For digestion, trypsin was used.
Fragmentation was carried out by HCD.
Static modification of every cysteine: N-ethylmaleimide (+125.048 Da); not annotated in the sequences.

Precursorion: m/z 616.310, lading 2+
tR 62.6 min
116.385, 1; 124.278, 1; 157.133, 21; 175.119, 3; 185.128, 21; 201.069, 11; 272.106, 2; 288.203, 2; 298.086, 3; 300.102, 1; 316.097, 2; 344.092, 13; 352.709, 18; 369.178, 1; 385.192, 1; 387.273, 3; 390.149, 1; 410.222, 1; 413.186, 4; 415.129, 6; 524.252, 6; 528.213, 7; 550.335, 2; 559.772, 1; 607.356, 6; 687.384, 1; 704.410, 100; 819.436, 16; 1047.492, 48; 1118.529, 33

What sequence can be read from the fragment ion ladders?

The precursor ion (m/z 616.310, charge 2+) has a neutral mass of 1230.605 Da.

Beginning at water plus a proton (19.018), read the y ions from the C-terminus:
y1 175.119: +156.101 = R
y2 288.203: +113.084 = L/I
y3 387.273: +99.070 = V
y4 550.335: +163.062 = Y
y5 607.356: +57.021 = G
y6 704.410: +97.054 = P
y7 819.436: +115.026 = D
y8 1047.492: +228.056 = C(+125.05)
y9 1118.529: +71.037 = A
How far from the last y ion to MH+? 113.08 = L/I

b ladder (N-terminus first), start = proton (1.007):
b2 185.128: +184.121 = a gap (could be A + L/I, in either order)
b3 413.186: +228.058 = C(+125.05)
b4 528.213: +115.027 = D

Spectrum assigned to IACDPGYVLR (calc. 1230.607 Da). The mass differences alone cannot distinguish L from I.

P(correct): 99%
What each peak is: y1 175.119, y2 288.203, y3 387.273, y4 550.335, y5 607.356, y6 704.410, y6²⁺ 352.709, y7 819.436, y7²⁺ 410.222, y8 1047.492, y8²⁺ 524.252, y9 1118.529, y9²⁺ 559.772, b2 185.128, b3 413.186, b4 528.213, y6-NH3 687.384, a2 157.133, a3 385.192, internal AC-CO 272.106, internal AC 300.102, internal CD-CO 316.097, internal CD 344.092, internal ACD 415.129